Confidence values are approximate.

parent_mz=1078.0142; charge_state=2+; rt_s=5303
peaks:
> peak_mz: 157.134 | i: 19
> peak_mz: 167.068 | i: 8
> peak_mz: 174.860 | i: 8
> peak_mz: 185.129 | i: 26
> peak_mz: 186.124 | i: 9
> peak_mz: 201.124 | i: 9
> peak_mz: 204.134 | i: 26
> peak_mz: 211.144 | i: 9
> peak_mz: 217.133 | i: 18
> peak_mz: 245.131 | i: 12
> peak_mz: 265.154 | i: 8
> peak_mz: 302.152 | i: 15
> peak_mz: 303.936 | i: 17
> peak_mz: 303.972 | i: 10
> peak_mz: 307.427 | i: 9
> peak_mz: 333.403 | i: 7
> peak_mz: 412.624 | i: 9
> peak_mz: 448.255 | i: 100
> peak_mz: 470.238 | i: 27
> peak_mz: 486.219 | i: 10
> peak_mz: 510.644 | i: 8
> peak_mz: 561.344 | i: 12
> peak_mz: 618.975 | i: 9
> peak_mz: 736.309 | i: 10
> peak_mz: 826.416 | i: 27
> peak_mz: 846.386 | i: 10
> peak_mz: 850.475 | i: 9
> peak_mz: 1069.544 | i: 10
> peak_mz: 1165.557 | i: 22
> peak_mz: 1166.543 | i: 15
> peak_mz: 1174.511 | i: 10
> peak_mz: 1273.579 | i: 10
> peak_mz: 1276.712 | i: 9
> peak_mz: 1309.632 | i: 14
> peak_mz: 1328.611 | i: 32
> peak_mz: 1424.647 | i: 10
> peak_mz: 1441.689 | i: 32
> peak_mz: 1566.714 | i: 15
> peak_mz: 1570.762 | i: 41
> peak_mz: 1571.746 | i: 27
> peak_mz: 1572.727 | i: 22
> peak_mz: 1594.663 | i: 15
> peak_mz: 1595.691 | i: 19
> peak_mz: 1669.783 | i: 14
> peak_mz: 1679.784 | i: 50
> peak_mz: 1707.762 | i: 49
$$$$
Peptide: unidentified
Measured neutral mass: 2154.014 Da

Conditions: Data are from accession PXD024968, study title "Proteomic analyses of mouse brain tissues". Species: Mus musculus. The proteins had been digested by trypsin. Acquired on Q Exactive HF with HCD.